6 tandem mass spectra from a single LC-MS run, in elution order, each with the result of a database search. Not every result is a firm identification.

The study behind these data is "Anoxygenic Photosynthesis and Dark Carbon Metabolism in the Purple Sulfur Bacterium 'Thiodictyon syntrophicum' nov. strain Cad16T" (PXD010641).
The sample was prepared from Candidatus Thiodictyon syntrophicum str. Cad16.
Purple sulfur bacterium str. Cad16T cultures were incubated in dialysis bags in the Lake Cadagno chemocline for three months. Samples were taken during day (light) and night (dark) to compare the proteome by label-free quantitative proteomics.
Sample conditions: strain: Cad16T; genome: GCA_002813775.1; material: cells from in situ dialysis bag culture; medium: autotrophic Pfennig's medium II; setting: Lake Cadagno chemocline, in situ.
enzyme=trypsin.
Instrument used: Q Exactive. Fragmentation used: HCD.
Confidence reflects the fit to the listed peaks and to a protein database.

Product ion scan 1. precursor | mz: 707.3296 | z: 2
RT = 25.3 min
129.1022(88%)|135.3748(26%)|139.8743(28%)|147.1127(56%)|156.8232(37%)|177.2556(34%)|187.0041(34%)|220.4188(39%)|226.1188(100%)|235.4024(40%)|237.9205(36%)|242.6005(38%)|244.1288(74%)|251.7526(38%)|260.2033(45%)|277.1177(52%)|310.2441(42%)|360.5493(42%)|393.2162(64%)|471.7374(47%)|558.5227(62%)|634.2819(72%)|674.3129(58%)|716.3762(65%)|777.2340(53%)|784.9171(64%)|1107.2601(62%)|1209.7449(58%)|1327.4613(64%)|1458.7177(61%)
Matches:
- DKFENMGAQM[+15.9949]VK (moderate)
- DKFENM[+15.9949]GAQMVK (very weak)
Too few site-determining ions to place the modification firmly.
Measured neutral mass: 1412.645 Da
Peak assignments (best match): 147.1127 y1, 393.2162 y3, 244.1288 b2, 634.2819 b5, 129.1022 y1-H2O, 716.3762 y7-CH4SO, 226.1188 b2-H2O

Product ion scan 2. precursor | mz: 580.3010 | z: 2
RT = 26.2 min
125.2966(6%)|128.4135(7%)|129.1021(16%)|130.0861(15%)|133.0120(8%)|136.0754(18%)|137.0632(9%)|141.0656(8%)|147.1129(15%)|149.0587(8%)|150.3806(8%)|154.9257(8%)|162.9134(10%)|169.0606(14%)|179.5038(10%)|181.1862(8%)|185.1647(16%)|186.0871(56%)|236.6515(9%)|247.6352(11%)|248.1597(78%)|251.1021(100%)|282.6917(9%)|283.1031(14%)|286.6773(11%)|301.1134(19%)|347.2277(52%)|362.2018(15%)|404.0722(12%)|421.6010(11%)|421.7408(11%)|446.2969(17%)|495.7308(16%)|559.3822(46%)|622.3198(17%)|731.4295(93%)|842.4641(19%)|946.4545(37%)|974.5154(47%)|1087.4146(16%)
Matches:
- ANDQGDLVVTK (very strong)
PTMs: none; Intensity explained: 56%; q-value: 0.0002; Measured neutral mass: 1158.587 Da; Order not fixed by the main ion series: A1-N2, G5-D6
Peak assignments: 147.1129 y1, 248.1597 y2, 347.2277 y3, 446.2969 y4, 559.3822 y5, 731.4295 y7, 974.5154 y9, 186.0871 b2, 301.1134 b3, 129.1021 y1-H2O, 130.0861 y1-NH3, 842.4641 y8-NH3, 169.0606 b2-NH3, 283.1031 b3-H2O

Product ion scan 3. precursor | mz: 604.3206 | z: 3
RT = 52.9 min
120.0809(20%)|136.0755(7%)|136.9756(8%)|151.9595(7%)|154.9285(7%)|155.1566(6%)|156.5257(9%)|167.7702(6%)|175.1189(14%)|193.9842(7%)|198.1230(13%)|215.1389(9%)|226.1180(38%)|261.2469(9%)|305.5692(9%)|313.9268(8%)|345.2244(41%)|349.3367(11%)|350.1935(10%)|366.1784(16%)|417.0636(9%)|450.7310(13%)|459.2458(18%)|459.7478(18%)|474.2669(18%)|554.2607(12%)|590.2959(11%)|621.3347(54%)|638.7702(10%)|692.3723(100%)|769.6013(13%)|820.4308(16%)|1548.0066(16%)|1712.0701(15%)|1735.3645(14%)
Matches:
- QLVHEVTSPQAFEGLR (strong)
PTMs: none; Intensity explained: 66%; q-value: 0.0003; Measured neutral mass: 1809.940 Da; Order not fixed by the main ion series: Q1-S8, G14-L15
Peak assignments: 175.1189 y1, 345.2244 y3, 474.2669 y4, 621.3347 y5, 692.3723 y6, 820.4308 y7, 459.2458 y8^2, 450.7310 y8-NH3^2, 590.2959 b5-NH3, 198.1230 int(PQ-CO), 226.1180 int(PQ), 366.1784 int(VHE), 120.0809 imm. F, 459.7478 y8^2 13C

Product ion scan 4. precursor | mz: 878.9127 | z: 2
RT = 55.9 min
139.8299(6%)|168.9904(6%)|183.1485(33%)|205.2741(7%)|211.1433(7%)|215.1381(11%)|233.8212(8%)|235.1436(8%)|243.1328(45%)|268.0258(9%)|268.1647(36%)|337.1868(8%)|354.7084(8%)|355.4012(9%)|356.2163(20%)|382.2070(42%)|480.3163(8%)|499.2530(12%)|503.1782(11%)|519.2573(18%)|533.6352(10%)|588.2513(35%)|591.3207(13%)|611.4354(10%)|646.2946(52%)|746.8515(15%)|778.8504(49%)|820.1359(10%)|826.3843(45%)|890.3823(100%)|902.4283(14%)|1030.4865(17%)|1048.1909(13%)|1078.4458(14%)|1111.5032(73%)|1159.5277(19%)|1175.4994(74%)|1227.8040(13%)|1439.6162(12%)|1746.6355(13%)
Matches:
- VTPLGNPGMPM[+15.9949]PGGMER (strong)
PTMs: oxidation on M11; Intensity explained: 59%; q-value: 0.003; Measured neutral mass: 1755.811 Da; Order not fixed by the main ion series: V1-T2, P3-N6, G8-M9, P10-M11, P12-R17
Peak assignments: 646.2946 y6, 890.3823 y8, 1078.4458 y10, 1175.4994 y11, 588.2513 y11^2, 778.8504 y15^2, 826.3843 y8-CH4SO, 1111.5032 y11-CH4SO, 746.8515 y15-CH4SO^2, 268.1647 int(PLG), 382.2070 int(PLGN)

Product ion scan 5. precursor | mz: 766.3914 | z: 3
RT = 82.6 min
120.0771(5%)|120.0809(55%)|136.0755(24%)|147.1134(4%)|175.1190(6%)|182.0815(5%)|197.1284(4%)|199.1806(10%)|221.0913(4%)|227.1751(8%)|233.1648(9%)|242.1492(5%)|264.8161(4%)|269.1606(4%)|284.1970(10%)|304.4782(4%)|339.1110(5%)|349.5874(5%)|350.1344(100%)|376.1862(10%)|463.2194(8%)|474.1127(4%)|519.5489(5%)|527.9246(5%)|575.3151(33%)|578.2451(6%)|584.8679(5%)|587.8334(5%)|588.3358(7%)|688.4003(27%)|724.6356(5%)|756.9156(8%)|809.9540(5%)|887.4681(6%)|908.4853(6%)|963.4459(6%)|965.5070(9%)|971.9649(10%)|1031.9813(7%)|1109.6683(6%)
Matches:
- LIGAPPGYVGYDEGGYLTEAVR (strong)
PTMs: none; Intensity explained: 34%; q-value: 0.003; Measured neutral mass: 2296.152 Da; Order not fixed by the main ion series: P5-E13, G15-Y16, T18-V21
Peak assignments: 175.1190 y1, 575.3151 y5, 688.4003 y6, 908.4853 y8, 965.5070 y9, 971.9649 y18^2, 227.1751 b2, 284.1970 b3, 963.4459 y18-NH3^2, 199.1806 a2, 242.1492 int(IGA), 136.0755 imm. Y

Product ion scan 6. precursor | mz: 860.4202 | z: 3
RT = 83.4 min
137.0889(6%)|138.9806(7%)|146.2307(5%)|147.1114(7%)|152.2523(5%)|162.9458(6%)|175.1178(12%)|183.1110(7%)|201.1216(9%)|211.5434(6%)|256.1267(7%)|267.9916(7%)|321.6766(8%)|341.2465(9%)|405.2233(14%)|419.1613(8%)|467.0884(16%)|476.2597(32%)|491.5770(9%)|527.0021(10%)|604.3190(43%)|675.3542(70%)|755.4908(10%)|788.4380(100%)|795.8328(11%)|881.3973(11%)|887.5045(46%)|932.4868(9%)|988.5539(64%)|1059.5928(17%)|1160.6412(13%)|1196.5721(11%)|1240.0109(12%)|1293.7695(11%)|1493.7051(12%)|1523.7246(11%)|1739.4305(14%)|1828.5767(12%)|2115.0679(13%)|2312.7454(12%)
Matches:
- EVASQTSDVAGDGTTTATVLAQAMVR (strong)
PTMs: none; Intensity explained: 61%; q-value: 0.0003; Measured neutral mass: 2578.239 Da; Order not fixed by the main ion series: E1-T15, M24-V25
Peak assignments: 175.1178 y1, 405.2233 y3, 476.2597 y4, 604.3190 y5, 675.3542 y6, 788.4380 y7, 887.5045 y8, 988.5539 y9, 1059.5928 y10, 1160.6412 y11, 201.1216 a2